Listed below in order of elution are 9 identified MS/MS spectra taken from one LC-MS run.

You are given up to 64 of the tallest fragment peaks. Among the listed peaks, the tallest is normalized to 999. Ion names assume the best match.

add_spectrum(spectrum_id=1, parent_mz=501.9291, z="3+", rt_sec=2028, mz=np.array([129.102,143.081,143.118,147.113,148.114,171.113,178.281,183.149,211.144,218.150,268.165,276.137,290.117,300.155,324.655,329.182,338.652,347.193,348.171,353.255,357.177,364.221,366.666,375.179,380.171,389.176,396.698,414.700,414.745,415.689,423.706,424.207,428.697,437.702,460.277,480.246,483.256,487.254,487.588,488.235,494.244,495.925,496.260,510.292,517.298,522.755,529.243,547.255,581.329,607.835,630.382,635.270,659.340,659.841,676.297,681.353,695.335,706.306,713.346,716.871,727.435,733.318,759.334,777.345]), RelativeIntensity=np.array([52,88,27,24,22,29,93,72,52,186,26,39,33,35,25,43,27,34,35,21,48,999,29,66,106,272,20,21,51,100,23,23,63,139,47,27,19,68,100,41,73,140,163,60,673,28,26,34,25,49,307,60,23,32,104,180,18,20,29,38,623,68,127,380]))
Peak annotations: y1-H2O (129.10), b2 (143.08), int. LG-CO (143.12), y1 (147.11), int. LG (171.11), int. PL-CO (183.15), int. PL (211.14), y2 (218.15), int. PLG (268.17), int. M(+15.99)K (276.14), b3 (290.12), int. GLE (300.16), y3-H2O (329.18), b6++ (338.65), y3 (347.19), y7++ (364.22), b7-H2O++ (380.17), b7++ (389.18), y8++ (414.75), b8-H2O++ (428.70), b8++ (437.70), y4 (460.28), b5-CH4SO (483.26), int. KEET (488.24), b9++ (494.24), precursor-H2O+++ (495.93), precursor-H2O+++ iso1 (496.26), int. PLGLE (510.29), y5 (517.30), b10++ (522.76), b5-H2O (529.24), b5 (547.26), int. PLGLEA (581.33), y11++ (607.84), y6 (630.38), b6 (676.30), y12++ (681.35), b7-CH4SO (713.35), y13++ (716.87), y7 (727.44), b7-H2O (759.33), b7 (777.35)
Best candidate: AAM(+15.99)KEETPLGLEAK - very high
Mass error: +0.3 ppm
Share of listed intensity explained: 85%
Cleavages seen: 12 of 13
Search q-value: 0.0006

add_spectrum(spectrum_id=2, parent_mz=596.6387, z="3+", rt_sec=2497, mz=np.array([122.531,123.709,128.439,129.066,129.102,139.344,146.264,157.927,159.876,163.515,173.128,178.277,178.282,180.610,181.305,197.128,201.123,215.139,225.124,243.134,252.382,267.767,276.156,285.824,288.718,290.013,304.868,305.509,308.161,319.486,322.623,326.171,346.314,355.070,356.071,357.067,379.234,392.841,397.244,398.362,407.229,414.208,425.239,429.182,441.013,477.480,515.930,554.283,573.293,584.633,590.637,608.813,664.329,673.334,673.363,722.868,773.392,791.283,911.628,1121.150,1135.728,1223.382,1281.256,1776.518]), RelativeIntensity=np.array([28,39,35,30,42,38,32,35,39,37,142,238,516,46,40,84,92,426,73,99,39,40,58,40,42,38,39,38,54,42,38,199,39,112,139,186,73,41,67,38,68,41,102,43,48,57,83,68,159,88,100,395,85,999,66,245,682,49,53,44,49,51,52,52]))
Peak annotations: int. AG (129.07), y1-H2O (129.10), int. TV-CO (173.13), int. TV (201.12), a2 (215.14), b2-H2O (225.12), b2 (243.13), y2 (276.16), b3-H2O (326.17), int. EAGR (414.21), b4-H2O (425.24), y14+++ (515.93), b5-H2O (554.28), y10++ (573.29), precursor-H2O+++ (590.64), y11++ (608.81), y12-H2O++ (664.33), y12++ (673.33), y13++ (722.87), y14++ (773.39)
Best candidate: EITVEAGRPDTITEEK - high
Mass error: -0.3 ppm
Share of listed intensity explained: 58%
Cleavages seen: 6 of 15
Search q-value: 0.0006

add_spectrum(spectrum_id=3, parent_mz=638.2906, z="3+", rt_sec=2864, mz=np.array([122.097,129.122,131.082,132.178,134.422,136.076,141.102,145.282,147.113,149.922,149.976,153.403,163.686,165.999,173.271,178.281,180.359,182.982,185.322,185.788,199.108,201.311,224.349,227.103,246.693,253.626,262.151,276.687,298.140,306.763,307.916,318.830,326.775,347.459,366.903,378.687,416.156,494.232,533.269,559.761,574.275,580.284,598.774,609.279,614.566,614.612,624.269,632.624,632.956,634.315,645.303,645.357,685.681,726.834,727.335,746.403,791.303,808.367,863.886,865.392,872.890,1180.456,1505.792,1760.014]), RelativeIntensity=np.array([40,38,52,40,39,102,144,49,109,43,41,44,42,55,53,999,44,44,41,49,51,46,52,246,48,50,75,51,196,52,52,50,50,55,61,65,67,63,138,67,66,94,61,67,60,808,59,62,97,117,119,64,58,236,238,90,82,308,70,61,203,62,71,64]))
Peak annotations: immonium Y (136.08), a2 (141.10), y1 (147.11), b3 (298.14), y16+++ (614.61), b5 (624.27), y12++ (645.30), y6 (645.36), y13++ (726.83), y13++ iso1 (727.34), y7 (746.40), y14++ (808.37), y15-H2O++ (863.89), y15++ (872.89)
Best candidate: APEYYMSMGHTAEQVAK - high
Mass error: +0.2 ppm
Share of listed intensity explained: 40%
Cleavages seen: 8 of 16
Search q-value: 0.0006

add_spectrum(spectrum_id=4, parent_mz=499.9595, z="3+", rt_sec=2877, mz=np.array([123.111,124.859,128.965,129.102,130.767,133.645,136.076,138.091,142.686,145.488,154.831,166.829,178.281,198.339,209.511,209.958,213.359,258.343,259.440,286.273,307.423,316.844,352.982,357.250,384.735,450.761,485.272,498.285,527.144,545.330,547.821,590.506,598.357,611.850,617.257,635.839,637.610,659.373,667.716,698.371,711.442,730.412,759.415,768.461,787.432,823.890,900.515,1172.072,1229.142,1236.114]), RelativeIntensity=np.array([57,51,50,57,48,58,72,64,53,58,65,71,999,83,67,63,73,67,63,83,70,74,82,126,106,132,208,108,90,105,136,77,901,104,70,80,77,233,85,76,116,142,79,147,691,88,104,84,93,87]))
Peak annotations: y1-H2O (129.10), y3 (357.25), b8++ (384.74), y9++ (450.76), b5 (485.27), y5 (545.33), b6 (598.36), y6 (659.37), b7 (711.44), y7 (730.41), b8 (768.46), y8 (787.43), y9 (900.52)
Best candidate: KDAVAIIGANSTPLK - very high
Mass error: +0.3 ppm
Share of listed intensity explained: 45%
Cleavages seen: 7 of 14
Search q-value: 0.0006

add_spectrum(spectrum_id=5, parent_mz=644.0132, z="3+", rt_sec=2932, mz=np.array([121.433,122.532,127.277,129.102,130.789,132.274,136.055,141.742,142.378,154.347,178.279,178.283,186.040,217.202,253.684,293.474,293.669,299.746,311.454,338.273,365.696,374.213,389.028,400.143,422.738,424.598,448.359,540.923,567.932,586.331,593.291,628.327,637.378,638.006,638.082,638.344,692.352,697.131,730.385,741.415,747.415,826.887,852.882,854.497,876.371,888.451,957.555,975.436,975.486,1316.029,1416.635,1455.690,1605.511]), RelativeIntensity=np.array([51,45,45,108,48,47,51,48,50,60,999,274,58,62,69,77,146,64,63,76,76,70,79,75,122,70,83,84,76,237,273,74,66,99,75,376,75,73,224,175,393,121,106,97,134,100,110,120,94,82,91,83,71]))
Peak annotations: y5++ (293.67), y7++ (365.70), y5 (586.33), b6 (628.33), precursor-H2O+++ (638.01), precursor-NH3+++ (638.34), y7 (730.39), b7 (741.42), b8 (854.50), y9 (888.45), y10 (975.49)
Best candidate: LKEAEGLLTSGTSGPSINR - high
Mass error: +0.5 ppm
Share of listed intensity explained: 26%
Cleavages seen: 7 of 18
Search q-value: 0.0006

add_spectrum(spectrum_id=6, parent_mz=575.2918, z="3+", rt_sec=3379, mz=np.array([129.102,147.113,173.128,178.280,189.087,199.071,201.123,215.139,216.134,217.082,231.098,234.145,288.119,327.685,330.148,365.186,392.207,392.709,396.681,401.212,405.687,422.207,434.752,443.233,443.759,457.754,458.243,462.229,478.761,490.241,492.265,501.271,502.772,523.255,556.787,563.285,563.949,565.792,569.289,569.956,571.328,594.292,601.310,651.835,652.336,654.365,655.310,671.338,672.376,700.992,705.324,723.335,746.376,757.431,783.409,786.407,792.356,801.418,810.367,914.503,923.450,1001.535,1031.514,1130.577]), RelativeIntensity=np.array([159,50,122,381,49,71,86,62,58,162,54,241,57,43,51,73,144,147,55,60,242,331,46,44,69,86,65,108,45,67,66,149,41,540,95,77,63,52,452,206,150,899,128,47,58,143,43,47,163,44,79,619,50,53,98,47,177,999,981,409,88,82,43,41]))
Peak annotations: y1-H2O (129.10), y1 (147.11), int. LS-CO (173.13), int. SE-CO (189.09), int. SE-H2O (199.07), int. LS (201.12), int. TL (215.14), y2-H2O (216.13), int. SE (217.08), int. TE (231.10), y2 (234.15), int. SEA (288.12), b6-H2O++ (327.69), int. PMT (330.15), y3 (365.19), b7-H2O++ (392.21), y8-H2O++ (396.68), b7++ (401.21), y8++ (405.69), y4 (422.21), int. PMTL (443.23), b8++ (457.75), b4 (458.24), y9++ (462.23), b9-H2O++ (492.27), b9++ (501.27), y5 (523.26), b10-H2O++ (556.79), b10++ (565.79), precursor-H2O+++ (569.29), b5 (571.33), y6 (594.29), b11++ (601.31), b12++ (651.84), b12++ iso1 (652.34), b6-H2O (654.37), b13-H2O++ (671.34), b6 (672.38), y7-H2O (705.32), y7 (723.34), b7-H2O (783.41), y8-H2O (792.36), b7 (801.42), y8 (810.37), b8 (914.50), y9 (923.45), b9 (1001.54), b10 (1130.58)
Best candidate: KPMTLTELSEATGMSK - very high
Mass error: +0.2 ppm
Share of listed intensity explained: 86%
Cleavages seen: 12 of 15
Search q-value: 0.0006

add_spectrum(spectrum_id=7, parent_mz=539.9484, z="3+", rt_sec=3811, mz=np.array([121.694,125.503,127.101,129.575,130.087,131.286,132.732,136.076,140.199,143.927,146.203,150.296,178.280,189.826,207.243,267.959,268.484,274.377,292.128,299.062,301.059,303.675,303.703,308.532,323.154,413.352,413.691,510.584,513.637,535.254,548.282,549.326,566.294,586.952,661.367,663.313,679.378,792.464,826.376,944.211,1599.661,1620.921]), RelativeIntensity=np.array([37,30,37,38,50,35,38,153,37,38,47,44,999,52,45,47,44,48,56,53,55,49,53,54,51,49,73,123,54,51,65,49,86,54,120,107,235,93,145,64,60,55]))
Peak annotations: y2-H2O++ (129.58), y1-NH3 (130.09), immonium Y (136.08), y5-H2O++ (323.15), y6++ (413.69), y4 (535.25), b5-H2O (548.28), b5 (566.29), b6-H2O (661.37), y5 (663.31), b6 (679.38), b7 (792.46), y6 (826.38)
Best candidate: LHDLSILYQQMEK - high
Mass error: +0.1 ppm
Share of listed intensity explained: 34%
Cleavages seen: 5 of 12
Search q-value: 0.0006

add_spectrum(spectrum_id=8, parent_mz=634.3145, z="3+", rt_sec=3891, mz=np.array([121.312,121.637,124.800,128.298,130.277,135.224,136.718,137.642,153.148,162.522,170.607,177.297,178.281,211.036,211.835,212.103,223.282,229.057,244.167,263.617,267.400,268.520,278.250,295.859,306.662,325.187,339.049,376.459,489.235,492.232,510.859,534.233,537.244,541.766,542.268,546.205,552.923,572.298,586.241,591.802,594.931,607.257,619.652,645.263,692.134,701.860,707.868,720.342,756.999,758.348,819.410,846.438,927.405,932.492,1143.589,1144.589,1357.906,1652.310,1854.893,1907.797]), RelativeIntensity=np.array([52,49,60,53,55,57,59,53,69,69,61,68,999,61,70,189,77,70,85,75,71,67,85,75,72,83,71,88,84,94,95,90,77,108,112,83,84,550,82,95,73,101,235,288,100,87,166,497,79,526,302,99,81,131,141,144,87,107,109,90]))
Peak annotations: int. IPN (325.19), y4 (492.23), b9++ (541.77), b9++ iso1 (542.27), y10++ (572.30), y5 (607.26), b5 (645.26), y6 (720.34), b6 (758.35), y7 (819.41), y8 (932.49), y10 (1143.59), y10 iso1 (1144.59)
Best candidate: SHEYQIPNLVLDETDK - high
Mass error: +0.1 ppm
Share of listed intensity explained: 39%
Cleavages seen: 7 of 15
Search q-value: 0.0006

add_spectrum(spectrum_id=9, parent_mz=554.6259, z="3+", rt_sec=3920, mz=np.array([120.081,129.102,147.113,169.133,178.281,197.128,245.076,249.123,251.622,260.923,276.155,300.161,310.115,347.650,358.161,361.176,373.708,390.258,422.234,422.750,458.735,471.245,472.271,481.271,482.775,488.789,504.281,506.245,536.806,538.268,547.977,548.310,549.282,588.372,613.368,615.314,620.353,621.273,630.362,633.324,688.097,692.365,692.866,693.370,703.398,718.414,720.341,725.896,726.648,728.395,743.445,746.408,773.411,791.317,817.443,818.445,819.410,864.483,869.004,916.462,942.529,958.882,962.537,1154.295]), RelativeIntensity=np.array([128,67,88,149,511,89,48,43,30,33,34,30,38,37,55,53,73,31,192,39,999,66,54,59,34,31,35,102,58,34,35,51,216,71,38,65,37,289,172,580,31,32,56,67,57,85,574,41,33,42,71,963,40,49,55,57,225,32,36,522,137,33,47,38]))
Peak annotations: immonium F (120.08), y1-H2O (129.10), y1 (147.11), int. PV-CO (169.13), int. PV (197.13), int. DE (245.08), y2 (276.16), int. LDE (358.16), b6++ (373.71), b7++ (422.23), y8++ (458.74), int. LDEL (471.25), b4 (504.28), y4 (506.25), b5-H2O (615.31), y5 (621.27), b5 (633.32), a6 (718.41), y6 (720.34), b6-H2O (728.40), b6 (746.41), y7 (819.41), y8 (916.46), b8 (942.53)
Best candidate: KFLDELPVVDETEK - very high
Mass error: -0.1 ppm
Share of listed intensity explained: 69%
Cleavages seen: 9 of 13
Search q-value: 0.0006

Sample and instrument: Sample: Bacillus subtilis subsp. subtilis str. 168. In-cell crosslinking mass spectrometry with the cleavable crosslinker DSSO was used to map protein-protein interactions in Bacillus subtilis. For this dataset the soluble proteome of crosslinked cells was separated by protein size exclusion chromatography into pools, each digested, with crosslinked peptides enriched and fractionated by cation exchange and peptide size exclusion chromatography before LC-MS; results were used to validate AlphaFold-Multimer models. Sample details: strain: 168; material: cells, soluble proteome; treatment: in-cell crosslinking with DSSO; extract: crosslinked peptides enriched by cation exchange and size exclusion chromatography. Digestion was done with trypsin. Instrument of acquisition: Orbitrap Fusion Lumos.